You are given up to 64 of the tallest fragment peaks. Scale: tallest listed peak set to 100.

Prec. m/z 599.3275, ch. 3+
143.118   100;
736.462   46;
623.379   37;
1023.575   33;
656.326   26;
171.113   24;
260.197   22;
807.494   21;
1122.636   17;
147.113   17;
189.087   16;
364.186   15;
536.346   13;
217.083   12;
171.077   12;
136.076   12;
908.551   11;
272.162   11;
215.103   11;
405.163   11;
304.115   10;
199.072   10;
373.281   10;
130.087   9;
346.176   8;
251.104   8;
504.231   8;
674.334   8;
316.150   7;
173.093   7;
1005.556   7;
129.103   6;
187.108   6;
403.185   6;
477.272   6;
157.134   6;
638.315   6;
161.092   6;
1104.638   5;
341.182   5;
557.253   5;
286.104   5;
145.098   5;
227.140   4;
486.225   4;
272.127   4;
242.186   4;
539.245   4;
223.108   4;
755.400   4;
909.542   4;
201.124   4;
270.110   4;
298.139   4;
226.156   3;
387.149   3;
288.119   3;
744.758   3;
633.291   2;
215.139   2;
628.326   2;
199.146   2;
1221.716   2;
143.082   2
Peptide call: GLTSTDVVDTALSYLLK
ID confidence: secure, 99%
Modifications: none; Molecular formula: C80H134N18O28; Precursor error: -0.5 ppm; Matched intensity: 92%; Backbone bonds with an ion: 13 of 16; Organism: Bacillus subtilis; Cleavage: one end was not made by the enzyme
Peaks accounted for: 129.103 = y1-H2O | 130.087 = y1-NH3 | 136.076 = immonium Y | 143.118 = a2 | 145.098 = TA-CO internal | 147.113 = y1 | 161.092 = TS-CO internal | 171.077 = TS-H2O internal | 171.113 = b2 | 173.093 = TA internal | 187.108 = DV-CO internal | 189.087 = TS internal | 199.072 = TD-H2O internal | 199.146 = VV internal | 201.124 = LS internal | 215.103 = DV internal | 215.139 = LT internal | 217.083 = TD internal | 223.108 = SY-CO internal | 242.186 = y2-H2O | 251.104 = SY internal | 260.197 = y2 | 270.110 = DTA-H2O internal | 272.162 = b3 | 286.104 = STD-H2O internal | 288.119 = DTA internal | 298.139 = TDV-H2O internal | 304.115 = STD internal | 316.150 = TDV internal | 341.182 = b4-H2O | 346.176 = LSY-H2O internal | 364.186 = LSY internal | 373.281 = y3 | 403.185 = STDV internal | 405.163 = TSTD internal | 477.272 = LSYL internal | 536.346 = y4 | 557.253 = b6-H2O | 623.379 = y5 | 656.326 = b7-H2O | 674.334 = b7 | 736.462 = y6 | 755.400 = b8-H2O | 807.494 = y7 | 908.551 = y8 | 1005.556 = y9-H2O | 1023.575 = y9 | 1104.638 = y10-H2O | 1122.636 = y10 | 1221.716 = y11

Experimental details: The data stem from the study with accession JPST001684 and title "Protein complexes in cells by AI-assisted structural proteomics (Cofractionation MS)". Source organism: Bacillus subtilis subsp. subtilis str. 168. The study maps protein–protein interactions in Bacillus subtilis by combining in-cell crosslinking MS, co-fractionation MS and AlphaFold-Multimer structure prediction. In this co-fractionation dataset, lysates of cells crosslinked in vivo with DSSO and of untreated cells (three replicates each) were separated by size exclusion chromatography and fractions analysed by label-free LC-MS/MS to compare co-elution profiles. Experimental condition: strain: 168. Enzyme: trypsin. The measurements were made on Q Exactive.